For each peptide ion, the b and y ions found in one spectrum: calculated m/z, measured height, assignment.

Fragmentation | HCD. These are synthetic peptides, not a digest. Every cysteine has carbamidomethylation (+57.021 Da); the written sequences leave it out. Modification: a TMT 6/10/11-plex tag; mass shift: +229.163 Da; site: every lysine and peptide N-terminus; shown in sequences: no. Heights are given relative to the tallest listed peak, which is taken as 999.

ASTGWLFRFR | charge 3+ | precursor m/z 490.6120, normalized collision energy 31
175.119	50	y1
322.187	20	y2
369.724	10	y5++
489.287	10	b3
491.275	999	y7++
546.308	110	b4
574.824	30	b8++
585.314	20	y9++
625.357	10	y4
648.359	20	b9++
732.388	80	b5
845.472	20	b6

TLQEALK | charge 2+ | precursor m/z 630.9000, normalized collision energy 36
331.218	979	b1
376.276	999	y1
444.302	569	b2
489.360	500	y2
560.397	699	y3
572.361	629	b3
689.440	599	y4
701.403	739	b4
772.440	819	b5
817.498	639	y5
885.524	569	b6
930.582	699	y6

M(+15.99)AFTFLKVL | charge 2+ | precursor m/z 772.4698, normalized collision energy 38
231.170	180	y2
377.206	719	b1
448.243	290	b2
588.428	999	y3
595.311	210	b3
657.388	559	b7++
696.359	150	b4
701.512	639	y4
706.922	210	b8++
843.427	130	b5
848.581	789	y5
949.628	509	y6
956.511	110	b6
1096.697	440	y7
1167.734	639	y8

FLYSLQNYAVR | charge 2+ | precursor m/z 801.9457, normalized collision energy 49
175.119	739	y1
274.187	100	y2
345.224	110	y3
377.239	999	b1
490.323	549	b2
508.288	80	y4
622.331	40	y5
653.386	340	b3
740.418	370	b4
750.389	20	y6
853.502	80	b5
863.473	20	y7
950.505	30	y8
981.561	50	b6
1095.604	30	b7
1113.569	30	y9
1226.653	10	y10

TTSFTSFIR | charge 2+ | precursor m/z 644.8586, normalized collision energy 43
175.119	999	y1
288.203	100	y2
331.218	220	b1
432.266	120	b2
435.271	50	y3
519.298	280	b3
522.303	70	y4
623.351	70	y5
666.366	170	b4
767.414	150	b5
770.420	40	y6
854.446	200	b6
857.452	60	y7
958.499	80	y8
1001.514	40	b7
1114.598	50	b8

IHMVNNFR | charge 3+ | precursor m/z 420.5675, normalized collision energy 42
175.119	240	y1
240.660	200	b2++
322.187	80	y2
343.254	999	b1
436.230	70	y3
480.313	729	b2
550.273	250	y4
611.354	40	b3
649.342	150	y5
780.382	40	y6

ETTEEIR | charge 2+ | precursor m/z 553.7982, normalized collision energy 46
175.119	999	y1
288.203	759	y2
359.213	310	b1
417.246	120	y3
460.260	210	b2
561.308	310	b3
647.336	50	y5
690.351	539	b4
748.384	120	y6
819.393	250	b5

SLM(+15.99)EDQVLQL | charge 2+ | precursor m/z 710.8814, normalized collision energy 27
132.102	21	y1
260.160	462	y2
373.245	215	y3
430.286	32	b2
472.313	11	y4
577.322	118	b3
706.364	97	b4
821.391	140	b5
949.450	741	b6
1048.518	999	b7
1161.602	719	b8
1289.661	11	b9

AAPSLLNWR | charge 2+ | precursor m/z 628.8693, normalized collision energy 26
301.207	500	b1
372.244	999	b2
885.494	999	y7
896.540	500	b7

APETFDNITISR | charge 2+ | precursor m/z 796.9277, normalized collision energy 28
175.119	110	y1
262.151	40	y2
301.207	969	b1
375.235	20	y3
476.283	50	y4
527.303	110	b3
589.367	30	y5
628.350	80	b4
646.828	120	y11++
703.410	999	y6
775.419	220	b5
818.437	170	y7
890.446	679	b6
965.505	60	y8
1004.489	50	b7
1066.553	110	y9
1117.573	40	b8
1218.620	20	b9
1292.648	709	y11
1331.704	30	b10
1418.736	50	b11

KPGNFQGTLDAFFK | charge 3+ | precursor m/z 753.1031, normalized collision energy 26
294.218	180	b1++
376.276	210	y1
428.276	60	b4++
485.284	10	y6++
501.810	110	b5++
523.344	380	y2
565.840	440	b6++
587.428	220	b1
594.351	160	b7++
628.348	20	y9++
644.874	500	b8++
670.413	370	y3
701.416	599	b9++
741.450	500	y4
758.930	999	b10++
794.448	619	b11++
835.941	230	y13++
855.545	30	b4
856.477	380	y5
867.983	390	b12++
941.517	120	b13++
969.561	140	y6
1002.614	30	b5
1070.608	50	y7
1127.630	150	y8
1130.672	30	b6
1255.688	20	y9
1402.757	20	y10
1670.874	30	y13